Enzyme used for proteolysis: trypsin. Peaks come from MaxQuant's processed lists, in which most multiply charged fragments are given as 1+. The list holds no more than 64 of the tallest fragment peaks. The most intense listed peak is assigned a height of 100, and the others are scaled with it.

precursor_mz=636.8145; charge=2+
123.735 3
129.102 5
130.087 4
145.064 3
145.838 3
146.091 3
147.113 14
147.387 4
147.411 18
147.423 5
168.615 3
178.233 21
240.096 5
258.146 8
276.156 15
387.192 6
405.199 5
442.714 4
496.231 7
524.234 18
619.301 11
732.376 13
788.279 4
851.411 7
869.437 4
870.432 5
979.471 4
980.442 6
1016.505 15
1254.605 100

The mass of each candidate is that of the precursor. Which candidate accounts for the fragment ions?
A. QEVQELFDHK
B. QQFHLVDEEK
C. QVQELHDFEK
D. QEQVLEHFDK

Choice B (QQFHLVDEEK).

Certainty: very high
Marked peaks: 129.10 y(1)-H2O, 130.09 y(1)-NH3, 147.11 y(1), 240.10 b(2)-NH3, 258.15 y(2)-H2O, 276.16 y(2), 387.19 y(3)-H2O, 405.20 y(3), 619.30 y(5), 732.38 y(6), 851.41 b(7)-NH3, 869.44 y(7), 979.47 b(8)-H2O, 980.44 b(8)-NH3, 1016.51 y(8)